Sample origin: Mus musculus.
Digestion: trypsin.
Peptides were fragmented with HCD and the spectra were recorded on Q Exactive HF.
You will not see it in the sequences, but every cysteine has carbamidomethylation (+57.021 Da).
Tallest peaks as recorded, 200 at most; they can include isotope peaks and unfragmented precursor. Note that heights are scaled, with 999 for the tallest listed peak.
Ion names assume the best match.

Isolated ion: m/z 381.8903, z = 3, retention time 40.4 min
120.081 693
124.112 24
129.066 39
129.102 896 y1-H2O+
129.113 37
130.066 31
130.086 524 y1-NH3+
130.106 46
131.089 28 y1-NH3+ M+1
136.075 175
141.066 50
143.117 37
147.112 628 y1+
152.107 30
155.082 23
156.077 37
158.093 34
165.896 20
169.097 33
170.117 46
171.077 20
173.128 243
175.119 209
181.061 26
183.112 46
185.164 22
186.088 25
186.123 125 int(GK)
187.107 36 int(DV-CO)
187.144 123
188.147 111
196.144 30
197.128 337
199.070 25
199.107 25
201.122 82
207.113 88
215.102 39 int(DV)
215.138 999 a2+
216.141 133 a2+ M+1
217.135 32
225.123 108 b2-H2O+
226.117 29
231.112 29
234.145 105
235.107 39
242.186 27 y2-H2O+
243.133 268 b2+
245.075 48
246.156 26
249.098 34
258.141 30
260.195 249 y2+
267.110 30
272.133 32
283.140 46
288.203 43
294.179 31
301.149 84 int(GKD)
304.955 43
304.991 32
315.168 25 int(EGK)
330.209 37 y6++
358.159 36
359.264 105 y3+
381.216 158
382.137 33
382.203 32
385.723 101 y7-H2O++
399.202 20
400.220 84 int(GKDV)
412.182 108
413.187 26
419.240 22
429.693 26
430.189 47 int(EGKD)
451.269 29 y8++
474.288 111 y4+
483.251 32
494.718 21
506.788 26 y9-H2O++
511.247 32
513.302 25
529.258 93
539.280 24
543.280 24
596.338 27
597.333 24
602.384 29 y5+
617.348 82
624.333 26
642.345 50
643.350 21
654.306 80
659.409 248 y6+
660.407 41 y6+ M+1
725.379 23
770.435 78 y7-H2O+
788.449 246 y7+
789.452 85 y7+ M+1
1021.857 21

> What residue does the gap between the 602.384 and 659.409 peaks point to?
The distance between the peaks is 57.025, which fits the residue mass of glycine (G), 57.021.

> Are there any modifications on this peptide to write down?
No.

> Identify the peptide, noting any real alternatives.
1) LELEGKDVLK (confidence 99%)

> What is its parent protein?
DEAH (Asp-Glu-Ala-His) box polypeptide 37 (Dhx37, Q6NZL1), residues 31 to 40.

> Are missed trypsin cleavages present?
Cleavage was missed after K6, for a total of 1.

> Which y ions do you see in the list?
y1, y2, y3, y4, y5, y6, y7 and y8.